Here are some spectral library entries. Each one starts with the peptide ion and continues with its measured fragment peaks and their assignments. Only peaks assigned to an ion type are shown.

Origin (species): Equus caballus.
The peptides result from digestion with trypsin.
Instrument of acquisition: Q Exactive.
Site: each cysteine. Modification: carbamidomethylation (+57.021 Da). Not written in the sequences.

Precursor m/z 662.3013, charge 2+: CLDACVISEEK
133.043 56 a1
147.113 48 y1
217.082 26 internal SE
258.145 51 y2-H2O
260.107 32 internal CV
276.155 58 y2
387.188 32 y3-H2O
492.230 100 y4
605.314 94 y5
704.381 40 y6
864.410 45 y7
Reliability: almost certain, 99%

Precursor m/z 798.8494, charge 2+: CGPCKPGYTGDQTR
133.043 7 a1
155.082 3 internal GP
158.092 2 y1-NH3
175.119 8 y1
190.065 3 a2
218.060 13 b2
230.096 17 internal PC-CO
258.091 35 internal PC
276.167 2 y2
289.133 12 internal CK
297.102 2 b3-H2O
315.112 29 b3
386.186 26 internal PCK
386.214 2 y3-H2O
404.225 19 y3
443.207 3 internal GPCK
447.148 8 a4
475.143 10 b4
576.272 3 y5
585.227 2 b5-H2O
591.241 3 internal PGYTGD
603.238 4 b5
677.323 5 y6
840.383 2 y7
897.408 7 y8
976.447 3 y9-H2O
994.459 100 y9
1122.556 7 y10
1282.585 3 y11
Reliability: almost certain, 99%

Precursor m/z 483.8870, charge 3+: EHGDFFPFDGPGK
130.086 18 y1-NH3
147.113 32 y1
155.082 16 internal GP
186.124 9 y2-H2O
195.088 11 internal HG
204.134 15 y2
217.134 35 internal FP-CO
245.128 11 internal FP
249.098 51 b2-H2O
263.104 6 internal DF
267.109 43 b2
283.177 12 y3-H2O
301.187 53 y3
306.120 14 b3-H2O
310.115 14 internal HGD
320.125 6 internal GDF
324.131 6 b3
340.198 8 y4-H2O
358.209 100 y4
360.155 13 internal PFD
417.178 10 internal PFDG
421.147 67 b4-H2O
439.157 29 b4
455.225 8 y5-H2O
457.184 7 internal HGDF
473.236 46 y5
558.231 27 a5
568.215 14 b5-H2O
586.226 53 b5
602.294 8 y6-H2O
620.305 45 y6
699.346 7 y7-H2O
705.298 8 a6
717.357 47 y7
733.294 23 b6
Reliability: almost certain, 99%

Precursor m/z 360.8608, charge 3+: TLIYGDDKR
136.076 100 immonium Y
157.109 3 y1-H2O
158.093 16 y1-NH3
175.119 87 y1
187.144 95 a2
193.097 4 internal YG-CO
215.139 13 b2
221.092 4 internal YG
286.187 2 y2-NH3
303.214 56 y2
418.241 9 y3
533.266 2 y4
590.290 32 y5
753.354 23 y6
Reliability: almost certain, 99%

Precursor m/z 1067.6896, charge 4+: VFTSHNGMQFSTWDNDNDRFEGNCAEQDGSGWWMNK
130.087 11 y1-NH3
133.043 9 immonium C(cam)
147.113 14 y1
159.092 100 immonium W
219.149 29 a2
244.129 12 y2-NH3
247.145 15 b2
261.156 50 y2
361.118 5 internal CAE
392.196 48 y3
544.288 9 a5
572.283 10 b5
578.275 52 y4
686.327 14 b6
743.346 10 b7
764.355 7 y5
821.379 17 y6
874.392 16 b8
908.408 8 y7
965.428 34 y8
1002.450 23 b9
1080.454 25 y9
1149.509 13 b10
1191.488 11 y10-NH3
1208.514 8 y10
1218.534 8 b11-H2O
1319.573 9 b12-H2O
1337.556 10 y11
Reliability: almost certain, 99%